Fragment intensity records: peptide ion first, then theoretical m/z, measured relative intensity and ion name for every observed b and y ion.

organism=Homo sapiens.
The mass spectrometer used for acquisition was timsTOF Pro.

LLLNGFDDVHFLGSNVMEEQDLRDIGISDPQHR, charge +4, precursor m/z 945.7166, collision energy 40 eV
340.259[100] b3
454.302[44] b4
537.289[37] y4
562.790[54] b10++
636.325[81] b11++
703.879[70] y12++
773.419[48] b7
909.454[33] y8
1019.984[85] y17++
1130.041[56] b20++

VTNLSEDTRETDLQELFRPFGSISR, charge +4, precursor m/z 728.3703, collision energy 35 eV
201.123[57] b2
315.166[100] b3
375.235[26] y3
462.267[62] y4
515.282[31] b5
590.335[62] y10++
654.857[25] y11++
763.410[50] y7
775.428[65] y13++
860.400[31] b8
883.465[31] y15++
919.511[50] y8
1066.579[34] y9

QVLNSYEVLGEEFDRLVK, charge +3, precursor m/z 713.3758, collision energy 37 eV
228.134[16] b2
455.261[53] b4
515.366[51] y4
542.293[65] b5
546.788[66] y9++
603.330[75] y10++
630.393[47] y5
652.864[52] y11++
705.357[56] b6
777.462[68] y6
798.917[63] y13++
834.399[32] b7
842.433[48] y14++
899.455[100] y15++
906.504[35] y7
946.973[66] b16++
955.997[9] y16++
1035.547[28] y8
1092.568[49] y9
1205.652[46] y10
1304.721[41] y11

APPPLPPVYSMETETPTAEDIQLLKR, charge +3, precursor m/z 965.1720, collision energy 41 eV
266.150[51] b3
476.287[100] b5
543.319[56] y9++
593.843[28] y10++
642.370[64] y11++
657.441[13] y5
692.893[63] y12++
770.525[22] y6
885.552[29] y7
932.524[37] b9
1014.594[45] y8
1019.556[15] b10
1063.028[31] y18++
1186.679[44] y10
1209.615[44] y21++
1283.732[34] y11
1314.683[39] y23++
1363.209[47] y24++
1610.777[39] b15

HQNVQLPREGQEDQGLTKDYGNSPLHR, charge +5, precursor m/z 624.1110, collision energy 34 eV
266.125[73] b2
425.262[54] y3
479.236[44] b4
487.270[37] b8++
522.315[100] y4
607.295[97] b5
609.347[64] y5
644.326[56] y11++
644.331[35] b11++
700.868[35] y12++
708.853[76] b12++
723.390[27] y6
766.366[81] b13++
780.411[57] y7
915.448[6] b16++
943.474[56] y8
1058.501[25] y9
1186.596[6] y10
1199.081[6] y21++
1457.750[6] y13

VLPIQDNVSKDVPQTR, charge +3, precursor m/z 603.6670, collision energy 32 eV
501.278[64] y4
600.346[70] y5
629.823[83] y11++
693.852[100] y12++
715.373[69] y6
798.921[96] y14++
843.468[46] y7
930.500[53] y8
1143.612[71] y10
1258.639[42] y11